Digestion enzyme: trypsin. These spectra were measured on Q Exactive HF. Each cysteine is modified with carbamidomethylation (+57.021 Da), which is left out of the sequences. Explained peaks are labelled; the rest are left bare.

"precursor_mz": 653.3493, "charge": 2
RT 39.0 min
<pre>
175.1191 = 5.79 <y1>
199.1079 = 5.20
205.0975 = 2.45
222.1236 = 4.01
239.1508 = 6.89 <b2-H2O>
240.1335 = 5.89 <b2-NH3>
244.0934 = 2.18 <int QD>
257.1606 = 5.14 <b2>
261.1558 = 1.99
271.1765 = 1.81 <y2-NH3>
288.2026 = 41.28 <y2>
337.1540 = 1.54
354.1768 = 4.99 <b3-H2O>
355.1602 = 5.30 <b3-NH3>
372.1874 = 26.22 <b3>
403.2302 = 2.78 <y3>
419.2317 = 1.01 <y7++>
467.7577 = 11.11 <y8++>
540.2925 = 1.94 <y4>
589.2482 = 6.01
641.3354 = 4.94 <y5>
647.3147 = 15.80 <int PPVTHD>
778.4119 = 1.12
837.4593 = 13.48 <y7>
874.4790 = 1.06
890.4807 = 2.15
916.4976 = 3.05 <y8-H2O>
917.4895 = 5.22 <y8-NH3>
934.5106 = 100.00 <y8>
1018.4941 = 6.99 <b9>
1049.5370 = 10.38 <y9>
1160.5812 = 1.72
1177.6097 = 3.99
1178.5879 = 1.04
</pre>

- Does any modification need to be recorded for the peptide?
  No, there is none to report.

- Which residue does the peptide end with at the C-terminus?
  Arginine [R].

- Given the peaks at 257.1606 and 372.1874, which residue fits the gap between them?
  The separation is 115.0268, consistent with aspartate (D) at residue mass 115.0269.

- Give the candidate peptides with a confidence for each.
  KQDPPVTHDLR
Certainty: confident
Competing matches: nothing close

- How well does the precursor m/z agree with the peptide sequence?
  The error is +0.3 ppm relative to the theoretical m/z of 653.3491.

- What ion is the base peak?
  m/z: 934.5106 | Ion: y8 | Description: the last 8 residues (PPVTHDLR), charge 1+

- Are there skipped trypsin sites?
  1; cleavage was missed after K1.